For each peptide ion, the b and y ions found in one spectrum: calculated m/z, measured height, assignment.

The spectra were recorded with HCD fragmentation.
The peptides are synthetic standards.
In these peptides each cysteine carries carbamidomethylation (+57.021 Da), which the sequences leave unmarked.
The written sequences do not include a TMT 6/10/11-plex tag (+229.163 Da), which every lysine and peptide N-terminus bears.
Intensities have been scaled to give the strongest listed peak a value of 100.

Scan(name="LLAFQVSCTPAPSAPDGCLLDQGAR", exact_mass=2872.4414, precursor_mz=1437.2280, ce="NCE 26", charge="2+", productMz=[175.119, 303.178, 343.254, 431.236, 456.338, 527.375, 546.263, 659.347, 674.444, 802.502, 901.571, 988.603, 989.483, 1148.634, 1201.563, 1249.681, 1272.600, 1417.771, 1456.685, 1624.775, 1884.973], I=[14, 15, 8, 98, 23, 35, 17, 8, 25, 44, 74, 25, 100, 23, 44, 66, 10, 49, 39, 26, 8], annotation=["y1", "y3", "b1", "y4", "b2", "b3", "y5", "y6", "b4", "b5", "b6", "b7", "y9", "b8", "y11", "b9", "y12", "b11", "y14", "y16", "b16"])

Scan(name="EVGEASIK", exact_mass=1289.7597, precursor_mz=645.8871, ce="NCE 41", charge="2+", productMz=[359.213, 376.276, 458.281, 489.360, 515.303, 576.392, 644.345, 647.429, 715.382, 776.472, 802.414, 833.493, 932.561], I=[100, 87, 31, 27, 8, 36, 58, 36, 43, 8, 49, 40, 30], annotation=["b1", "y1", "b2", "y2", "b3", "y3", "b4", "y4", "b5", "y5", "b6", "y6", "y7"])

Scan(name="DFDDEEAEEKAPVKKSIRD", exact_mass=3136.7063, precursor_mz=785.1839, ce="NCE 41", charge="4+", productMz=[290.146, 345.197, 403.230, 490.262, 492.266, 602.893, 607.292, 610.403, 653.417, 700.953, 720.110, 722.319, 736.472, 806.139, 833.896, 844.481, 847.520, 851.362, 869.415, 883.491, 931.846, 950.197, 980.405, 1051.442, 1079.662, 1309.527, 1400.899], I=[10, 84, 8, 18, 20, 3, 70, 5, 6, 17, 7, 100, 10, 9, 13, 4, 9, 44, 5, 5, 5, 7, 33, 18, 5, 12, 12], annotation=["y2", "b1", "y3", "y4", "b2", "y6^2+", "b3", "y10^3+", "y11^3+", "y8^2+", "y13^3+", "b4", "y9^2+", "y15^3+", "b10^2+", "y16^3+", "y5", "b5", "b11^2+", "b15^3+", "y18^3+", "b17^3+", "b6", "b7", "y13^2+", "b9", "y8"])

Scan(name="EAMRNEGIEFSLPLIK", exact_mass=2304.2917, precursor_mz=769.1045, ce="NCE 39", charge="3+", productMz=[350.252, 359.213, 376.276, 406.794, 416.221, 430.250, 480.742, 489.360, 509.253, 561.290, 565.795, 602.444, 630.316, 699.497, 703.850, 717.392, 747.366, 803.908, 812.581, 852.435, 899.613, 908.977, 960.477, 965.519, 974.050, 1017.498, 1046.681, 1130.583, 1259.625, 1406.694, 1493.726, 1606.810], I=[17, 10, 64, 2, 4, 4, 13, 53, 7, 5, 7, 24, 45, 100, 25, 2, 50, 20, 5, 3, 5, 5, 2, 1, 2, 1, 2, 1, 3, 1, 2, 1], annotation=["y4^2+", "b1", "y1", "y5^2+", "b5^2+", "b2", "b6^2+", "y2", "b7^2+", "b3", "b8^2+", "y3", "b9^2+", "y4", "b10^2+", "b4", "b11^2+", "b12^2+", "y5", "b13^2+", "y6", "b14^2+", "b6", "b15^2+", "y15^2+", "b7", "y7", "b8", "b9", "b10", "b11", "b12"])

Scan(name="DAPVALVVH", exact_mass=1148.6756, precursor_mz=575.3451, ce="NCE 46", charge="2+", productMz=[156.077, 255.145, 345.197, 416.234, 513.287, 612.355, 683.393, 796.477, 895.545], I=[82, 9, 27, 45, 19, 65, 100, 26, 2], annotation=["y1", "y2", "b1", "b2", "b3", "b4", "b5", "b6", "b7"])

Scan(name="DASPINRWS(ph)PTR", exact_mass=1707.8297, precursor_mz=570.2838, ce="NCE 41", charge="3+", productMz=[175.119, 276.167, 345.197, 373.219, 416.234, 492.277, 503.266, 585.317, 600.319, 713.403, 827.446], I=[100, 7, 46, 32, 30, 17, 93, 3, 3, 10, 5], annotation=["y1", "y2", "b1", "y3", "b2", "b7^2+", "b3", "b8^2+", "b4", "b5", "b6"])

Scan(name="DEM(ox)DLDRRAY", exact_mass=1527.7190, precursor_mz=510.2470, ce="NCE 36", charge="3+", productMz=[182.081, 253.118, 283.164, 340.677, 345.197, 397.219, 409.219, 454.733, 474.240, 528.251, 565.320, 592.772, 621.275, 736.302, 793.432, 964.413], I=[12, 3, 64, 3, 20, 100, 5, 8, 41, 5, 7, 2, 7, 21, 1, 3], annotation=["y1", "y2", "y4^2+", "y5^2+", "b1", "y6^2+", "y3", "y7^2+", "b2", "y8^2+", "y4", "y9^2+", "b3", "b4", "y6", "b6"])

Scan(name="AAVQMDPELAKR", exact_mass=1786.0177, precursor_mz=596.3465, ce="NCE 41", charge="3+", productMz=[175.119, 301.207, 302.211, 358.753, 372.244, 423.274, 471.313, 471.800, 529.314, 599.371, 603.414, 658.863, 708.398, 716.498, 730.412, 743.916, 845.439, 942.593, 1057.620, 1071.534, 1316.719], I=[15, 13, 3, 16, 25, 1, 25, 100, 1, 18, 2, 1, 1, 3, 5, 2, 29, 12, 1, 1, 1], annotation=["y1", "b1", "y3^2+", "y4^2+", "b2", "y5^2+", "b3", "y6^2+", "y7^2+", "b4", "y3", "y9^2+", "y10^2+", "y4", "b5", "y11^2+", "b6", "y6", "y7", "b8", "y9"])

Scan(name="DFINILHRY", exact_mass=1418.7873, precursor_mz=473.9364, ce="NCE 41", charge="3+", productMz=[238.124, 294.666, 338.182, 345.197, 475.241, 492.266, 588.325, 605.350, 701.409, 719.393, 815.452, 832.477], I=[6, 2, 10, 77, 35, 100, 32, 37, 8, 43, 9, 2], annotation=["y3^2+", "y4^2+", "y2", "b1", "y3", "b2", "y4", "b3", "y5", "b4", "y6", "b5"])